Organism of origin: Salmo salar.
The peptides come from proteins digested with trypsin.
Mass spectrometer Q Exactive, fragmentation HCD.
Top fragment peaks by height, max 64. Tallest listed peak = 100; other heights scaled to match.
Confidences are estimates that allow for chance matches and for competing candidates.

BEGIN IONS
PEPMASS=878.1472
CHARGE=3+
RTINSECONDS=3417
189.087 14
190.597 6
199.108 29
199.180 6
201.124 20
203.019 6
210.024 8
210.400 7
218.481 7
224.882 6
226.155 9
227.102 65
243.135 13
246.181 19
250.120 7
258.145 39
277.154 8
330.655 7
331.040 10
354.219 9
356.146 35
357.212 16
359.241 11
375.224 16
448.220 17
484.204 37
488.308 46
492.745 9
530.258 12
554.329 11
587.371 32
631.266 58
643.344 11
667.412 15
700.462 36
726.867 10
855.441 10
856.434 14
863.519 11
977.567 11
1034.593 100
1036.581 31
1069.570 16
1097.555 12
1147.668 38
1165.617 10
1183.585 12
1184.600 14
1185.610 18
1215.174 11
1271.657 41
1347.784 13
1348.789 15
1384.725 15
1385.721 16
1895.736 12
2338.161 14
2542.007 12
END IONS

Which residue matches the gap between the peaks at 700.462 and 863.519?
Difference 163.057, in line with tyrosine (Y) (residue mass 163.063).

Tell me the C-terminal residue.
That is lysine (K).

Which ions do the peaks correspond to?
246.181 → y2
375.224 → y3
488.308 → y4
587.371 → y5
700.462 → y6
863.519 → y7
977.567 → y8
1034.593 → y9
1147.668 → y10
1347.784 → y12
189.087 → b2
357.212 → y3-H2O
1036.581 → y18-NH3++
1165.617 → y20-NH3++
1185.610 → b21-NH3++
258.145 → a3
199.108 → int TP
201.124 → int IS
226.155 → int PK
227.102 → int PE
243.135 → int IE
277.154 → int YL
356.146 → int PEE
448.220 → int LGNY
484.204 → int PEEQ
554.329 → int PKQIS
667.412 → int PKQISL
1348.789 → y12 isotope

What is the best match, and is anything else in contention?
STPEEQFPKQISLLGNYLVIEVK, confident

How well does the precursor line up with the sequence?
The theoretical m/z is 878.1459, which gives an error of +1.4 ppm.

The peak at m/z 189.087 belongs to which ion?
The peak at m/z 189.087 is b2: the first 2 residues (ST), charge 1+.

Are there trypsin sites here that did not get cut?
Count: 1. Location: after K9.

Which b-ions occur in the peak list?
b2.